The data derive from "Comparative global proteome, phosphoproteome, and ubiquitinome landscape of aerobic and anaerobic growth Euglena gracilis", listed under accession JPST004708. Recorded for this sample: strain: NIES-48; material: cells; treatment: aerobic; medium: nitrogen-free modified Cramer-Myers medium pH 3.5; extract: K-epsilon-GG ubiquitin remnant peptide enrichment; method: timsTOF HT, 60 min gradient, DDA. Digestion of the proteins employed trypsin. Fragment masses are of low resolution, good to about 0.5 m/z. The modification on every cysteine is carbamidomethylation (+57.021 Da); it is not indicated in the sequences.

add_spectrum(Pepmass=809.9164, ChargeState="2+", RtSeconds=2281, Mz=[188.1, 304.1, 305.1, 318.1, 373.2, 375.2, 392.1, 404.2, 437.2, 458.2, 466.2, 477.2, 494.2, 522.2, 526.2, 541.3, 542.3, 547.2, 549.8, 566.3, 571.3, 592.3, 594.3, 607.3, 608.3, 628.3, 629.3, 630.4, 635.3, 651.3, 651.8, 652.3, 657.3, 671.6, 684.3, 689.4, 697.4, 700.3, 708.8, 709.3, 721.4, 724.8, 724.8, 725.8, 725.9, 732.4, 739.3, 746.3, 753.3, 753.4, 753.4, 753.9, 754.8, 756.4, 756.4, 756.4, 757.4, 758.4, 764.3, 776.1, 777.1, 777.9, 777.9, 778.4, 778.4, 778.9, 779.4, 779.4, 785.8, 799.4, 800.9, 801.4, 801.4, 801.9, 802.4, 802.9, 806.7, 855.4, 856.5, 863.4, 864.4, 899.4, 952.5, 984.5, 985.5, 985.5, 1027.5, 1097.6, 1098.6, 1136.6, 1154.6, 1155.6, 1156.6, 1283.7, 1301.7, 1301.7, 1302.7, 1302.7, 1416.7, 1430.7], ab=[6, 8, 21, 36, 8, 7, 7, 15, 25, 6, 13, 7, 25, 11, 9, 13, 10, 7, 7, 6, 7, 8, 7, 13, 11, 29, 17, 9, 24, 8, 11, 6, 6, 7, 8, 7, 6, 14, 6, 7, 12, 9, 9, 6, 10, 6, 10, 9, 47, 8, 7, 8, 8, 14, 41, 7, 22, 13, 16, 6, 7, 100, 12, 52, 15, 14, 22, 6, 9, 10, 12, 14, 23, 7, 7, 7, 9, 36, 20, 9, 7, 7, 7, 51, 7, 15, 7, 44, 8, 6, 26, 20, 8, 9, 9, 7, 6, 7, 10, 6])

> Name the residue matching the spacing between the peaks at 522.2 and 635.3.
Difference 113.1, in line with leucine or isoleucine (L/I) (residue mass 113.1).

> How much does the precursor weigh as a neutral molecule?
First m/z − 1.00728, then × 2: 1617.818 Da.

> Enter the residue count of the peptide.
The peptide is 15 residues long.

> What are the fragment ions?
y3 +TGK	305.1
y4 +V	404.2
y5 +H	541.3
y6 +S	628.3
y7 +Q	756.4
y8 +V	855.4
y9 +E	984.5
y10 +L	1097.6
y11 +G	1154.6
y12 +F	1301.7
y13 2+ +M[+15.9949]	724.8
y14 2+ +G	753.3
b3 +IGM[+15.9949]	318.1
b5 +FG	522.2
b6 +L	635.3
b7 +E	764.3
b8 +V	863.4
y7-NH3	739.3
y11-H2O	1136.6
y12-H2O	1283.7
y13-H2O	1430.7
b7-H2O	746.3
a4	437.2
a5	494.2
a6	607.3
parent-H2O 2+	800.9
y8 M+1	856.5
y9 M+1	985.5
y10 M+1	1098.6
y11 M+1	1155.6

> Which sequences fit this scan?
IGM[+15.9949]FGLEVQSHVTGK
Certainty: 0.99

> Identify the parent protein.
Chloroplast light-harvesting complex I protein Lhca1 (A4QPI5), residues 855 to 869; the same sequence is also encoded elsewhere (other genes: 2).

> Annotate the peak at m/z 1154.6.
m/z: 1154.6 | Ion: y11 | Description: the last 11 residues (GLEVQSHVTGK), charge 1+